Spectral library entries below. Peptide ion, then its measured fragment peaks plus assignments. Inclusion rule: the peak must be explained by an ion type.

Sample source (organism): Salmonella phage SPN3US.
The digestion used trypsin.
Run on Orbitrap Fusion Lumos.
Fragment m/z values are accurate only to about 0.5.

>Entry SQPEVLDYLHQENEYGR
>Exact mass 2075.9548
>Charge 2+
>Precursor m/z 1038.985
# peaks
MZ:110.10; height:57; label:Imm-H
MZ:136.16; height:29; label:Imm-Y
MZ:175.18; height:60; label:y1
MZ:216.11; height:84; label:b2
MZ:395.24; height:37; label:y3
MZ:442.16; height:20; label:b4
MZ:523.26; height:18; label:b5-H2O
MZ:524.20; height:73; label:y4
MZ:525.29; height:21; label:y4 isotope
MZ:541.17; height:27; label:b5
MZ:638.16; height:33; label:y5
MZ:767.32; height:32; label:y6
MZ:818.37; height:20; label:y13 2+
MZ:895.44; height:53; label:y7
MZ:896.59; height:17; label:y7 isotope
MZ:931.45; height:100; label:y15 2+
MZ:1030.09; height:53; label:precursor-H2O 2+
MZ:1032.38; height:71; label:y8
MZ:1145.51; height:41; label:y9
MZ:1308.59; height:24; label:y10
Est. probability: 0.99

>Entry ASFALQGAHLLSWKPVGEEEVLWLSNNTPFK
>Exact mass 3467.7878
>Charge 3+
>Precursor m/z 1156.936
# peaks
MZ:120.15; height:44; label:Imm-F
MZ:129.11; height:79; label:y1-H2O
MZ:147.14; height:23; label:y1
MZ:159.10; height:40; label:Imm-W
MZ:288.09; height:59; label:b3-H2O
MZ:306.19; height:38; label:b3
MZ:377.17; height:77; label:b4
MZ:391.22; height:100; label:y3
MZ:392.19; height:25; label:y3 isotope
MZ:472.27; height:19; label:b5-H2O
MZ:490.29; height:22; label:b5
MZ:492.23; height:32; label:y4
MZ:807.33; height:49; label:y7
MZ:808.23; height:28; label:y7 isotope
MZ:853.50; height:18; label:y14 2+
MZ:854.35; height:19; label:b16 2+
MZ:883.39; height:34; label:b9
MZ:920.46; height:56; label:y8
MZ:921.36; height:34; label:y8 isotope
MZ:979.50; height:21; label:b10-NH3
MZ:980.46; height:31; label:y17 2+
MZ:996.59; height:29; label:b10
MZ:997.51; height:22; label:b10 isotope
MZ:1031.63; height:19; label:y27 3+
MZ:1106.51; height:47; label:y9
MZ:1107.53; height:41; label:y9 isotope
MZ:1109.51; height:31; label:b11
MZ:1110.49; height:27; label:b11 isotope
MZ:1125.69; height:18; label:b21 2+
MZ:1219.59; height:23; label:y10
MZ:1220.53; height:22; label:y10 isotope
Est. probability: 0.99